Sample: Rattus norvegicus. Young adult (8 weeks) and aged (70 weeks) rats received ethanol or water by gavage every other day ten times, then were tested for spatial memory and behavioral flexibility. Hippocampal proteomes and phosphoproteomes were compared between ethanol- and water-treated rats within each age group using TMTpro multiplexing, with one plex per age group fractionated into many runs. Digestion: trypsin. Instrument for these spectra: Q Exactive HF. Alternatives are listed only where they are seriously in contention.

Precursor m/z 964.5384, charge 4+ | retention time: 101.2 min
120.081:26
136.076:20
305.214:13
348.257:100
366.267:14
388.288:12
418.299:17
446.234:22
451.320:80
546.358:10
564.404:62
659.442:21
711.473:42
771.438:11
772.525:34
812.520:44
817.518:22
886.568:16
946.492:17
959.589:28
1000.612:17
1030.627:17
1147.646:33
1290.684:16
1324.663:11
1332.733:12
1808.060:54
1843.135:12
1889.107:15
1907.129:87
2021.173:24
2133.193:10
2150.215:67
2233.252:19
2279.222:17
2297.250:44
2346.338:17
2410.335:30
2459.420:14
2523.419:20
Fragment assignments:
m/z 451.32: y1
m/z 564.40: y2
m/z 711.47: y3
m/z 812.52: y4
m/z 959.59: y5
m/z 1030.63: y6
m/z 1332.73: y10
m/z 418.30: b1
m/z 546.36: b2
m/z 659.44: b3
m/z 772.53: b4
m/z 886.57: b5
m/z 1000.61: b6
m/z 1147.65: b7
m/z 1808.06: b10
m/z 1907.13: b11
m/z 2021.17: b12
m/z 2150.22: b13
m/z 2297.25: b14
m/z 2410.34: b15
m/z 2523.42: b16
m/z 771.44: y12-NH3++
m/z 1843.14: b11-CH4SO
m/z 1889.11: b11-H2O
m/z 2133.19: b13-NH3
m/z 2233.25: b14-CH4SO
m/z 2279.22: b14-H2O
m/z 2346.34: b15-CH4SO
m/z 2459.42: b16-CH4SO
m/z 120.08: immonium F
m/z 305.21: whole tag
Peptide: [+304.2071]-IQLINNM[+15.9949]LDK[+304.2071]VNEM[+15.9949]IIGGGMAFTFLK[+304.2071], probability 98%
PTMs: a TMTpro tag on the N-terminus, oxidation on M7, a TMTpro tag on K10, oxidation on M14 and a TMTpro tag on K26
Chemical formula: C155[13C]21H291N35[15N]6O47S3
Calculated mass: 3854.1330 Da
Mass error: -2.2 ppm
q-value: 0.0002
Source protein: Phosphoglycerate kinase 1 (Pgk1, P16617)
Location: 221-246